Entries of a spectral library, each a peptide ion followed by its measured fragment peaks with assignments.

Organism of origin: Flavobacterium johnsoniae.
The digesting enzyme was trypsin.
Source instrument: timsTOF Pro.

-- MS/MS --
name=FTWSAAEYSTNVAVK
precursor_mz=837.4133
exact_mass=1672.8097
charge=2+
#peak_mz	I(rel) %	label
881.472	100	y(8)
646.294	62	b(6)-H2O
718.405	49	y(7)
1010.513	47	y(9)
1017.453	35
575.269	34	b(5)-H2O
575.251	33
631.382	30	y(6)
628.276	29
1239.630	27	y(12)
1081.557	27	y(10)
1083.567	26
357.154	21
1240.649	21
416.280	20	y(4)
548.263	20
1152.597	20	y(11)
435.194	20
587.244	20
881.541	20
1000.451	20
339.165	17
477.210	17
629.268	17
672.349	17
505.227	17
355.150	16
517.239	16
589.261	16
399.181	16
595.284	16
1027.487	15
547.269	15
618.289	15
1262.628	15
678.295	15
1076.658	15
970.581	14
557.257	13
695.840	13
317.220	13	y(3)
577.264	13
417.192	13	b(3)-H2O
318.169	13
256.115	12
345.152	12
519.233	11
327.145	11
1006.495	11
1172.546	11
387.162	11
436.228	11
495.247	10
546.233	10
923.419	10
636.294	10
1072.552	10
597.279	9
319.220	9
569.253	9
636.866	9
863.467	9	y(8)-H2O
907.455	9
545.227	8
Match confidence: 99%

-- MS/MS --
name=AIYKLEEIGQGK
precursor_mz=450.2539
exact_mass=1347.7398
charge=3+
#peak_mz	I(rel) %	label
983.550	100	y(9)-H2O
466.146	28
429.206	28
377.145	27
502.305	27	y(5)
541.297	27
389.216	25	y(4)
402.199	23
484.763	22
295.100	22
761.394	21
292.164	21
534.348	20
873.459	20	y(8)
874.474	20
276.107	20
470.759	19
743.355	19	y(7)-NH3
277.200	19
361.119	19
518.313	18
760.393	18	y(7)
442.182	18
1001.563	18	y(9)
669.343	16
388.254	15
501.781	15
316.169	14	y(6)++
488.235	14
589.349	14
332.194	14	y(3)
513.232	13
669.298	13
718.426	13	b(6)
841.374	13
856.456	13	y(8)-NH3
690.370	12
415.234	12	b(7)-H2O++
747.357	12
741.386	11
663.346	11
835.445	11
583.314	10
664.138	10
779.403	10
637.313	10
372.186	9	y(4)-NH3
543.317	9
638.297	9
399.216	9
828.425	9
276.149	9
595.350	9
533.276	8
523.238	8
636.334	7
632.350	5
314.182	4	y(3)-H2O
Match confidence: 99%

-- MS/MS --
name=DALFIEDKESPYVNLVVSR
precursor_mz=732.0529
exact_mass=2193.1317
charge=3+
#peak_mz	I(rel) %	label
687.414	100	y(6)
1179.601	94
1894.996	62	y(16)
1046.605	57	y(9)
786.485	43	y(7)
1747.923	43	y(15)
300.154	42	b(3)
460.288	42	y(4)
573.372	38	y(5)
1634.849	37	y(14)
447.225	30	b(4)
1505.787	25	y(13)
361.219	21	y(3)
854.438	20
1148.553	19	b(10)
639.840	17
949.539	16	y(8)
1877.975	16	y(16)-NH3
560.308	14	b(5)
849.395	13
615.305	12
1048.600	11
1616.802	11
1130.537	10	b(10)-H2O
698.385	10
691.371	10
1279.668	10
1729.929	9	y(15)-H2O
1133.633	8	y(10)
1734.860	8	b(15)
691.350	8
937.515	8
723.400	8
702.335	7
1005.543	7
326.169	7
566.778	7
1062.482	7
1176.552	6
233.162	6
1894.834	6
819.922	6
1082.544	6
799.380	6
1134.652	6
502.216	5	internal EDKE
474.236	5	internal PYVN
590.332	5
689.361	5
1322.619	5
509.274	5
1175.578	5
702.323	5
486.260	5	internal IEDK
532.313	5	a(5)
373.168	5
624.301	5
262.153	5	y(2)
876.470	5
530.273	5
1263.675	5
623.304	4	b(11)++
930.431	4
1061.522	4	b(9)
Match confidence: 99%